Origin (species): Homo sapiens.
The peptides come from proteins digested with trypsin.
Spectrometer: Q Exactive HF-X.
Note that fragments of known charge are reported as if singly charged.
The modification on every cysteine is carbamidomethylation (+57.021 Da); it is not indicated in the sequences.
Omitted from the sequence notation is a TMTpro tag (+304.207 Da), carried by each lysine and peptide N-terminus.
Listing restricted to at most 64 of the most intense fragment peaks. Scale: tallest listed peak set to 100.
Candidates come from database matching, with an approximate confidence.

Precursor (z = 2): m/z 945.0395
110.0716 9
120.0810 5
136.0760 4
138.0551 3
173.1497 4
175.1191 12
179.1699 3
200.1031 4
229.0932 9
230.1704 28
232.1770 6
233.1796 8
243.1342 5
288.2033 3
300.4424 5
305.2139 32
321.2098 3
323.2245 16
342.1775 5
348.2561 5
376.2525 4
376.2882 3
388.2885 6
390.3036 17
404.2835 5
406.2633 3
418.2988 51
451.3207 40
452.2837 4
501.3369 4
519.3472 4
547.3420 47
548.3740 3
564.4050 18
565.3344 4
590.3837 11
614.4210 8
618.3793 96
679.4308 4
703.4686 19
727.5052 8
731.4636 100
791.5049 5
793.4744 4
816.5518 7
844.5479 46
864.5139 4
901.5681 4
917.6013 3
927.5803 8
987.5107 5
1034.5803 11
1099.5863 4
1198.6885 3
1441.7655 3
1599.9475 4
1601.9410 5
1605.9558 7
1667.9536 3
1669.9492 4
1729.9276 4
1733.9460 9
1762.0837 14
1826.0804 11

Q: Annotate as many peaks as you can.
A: 451.3207 [y1 +K], 564.4050 [y2 +L], 679.4308 [y3 +D], 793.4744 [y4 +N], 864.5139 [y5 +A], 418.2988 [b1 +L], 565.3344 [b2 +M[Oxidation]], 791.5049 [b4 +LI], 1034.5803 [y7-CH4SO], 501.3369 [b2-CH4SO], 614.4210 [b3-CH4SO], 727.5052 [b4-CH4SO], 390.3036 [a1], 305.2139 [tag ion]

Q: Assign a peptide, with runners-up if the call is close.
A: LM[Oxidation]LISM[Oxidation]ANDLK
Estimated confidence: 0.99

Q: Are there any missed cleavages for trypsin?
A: It has none.

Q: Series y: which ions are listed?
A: y1, y2, y3, y4 and y5.

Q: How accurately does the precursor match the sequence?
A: Using the theoretical m/z of 945.0402, one obtains an error of -0.8 ppm.

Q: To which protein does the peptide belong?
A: Dehydrogenase/reductase SDR family member 7 (DHRS7, Q9Y394), residues 272 to 282.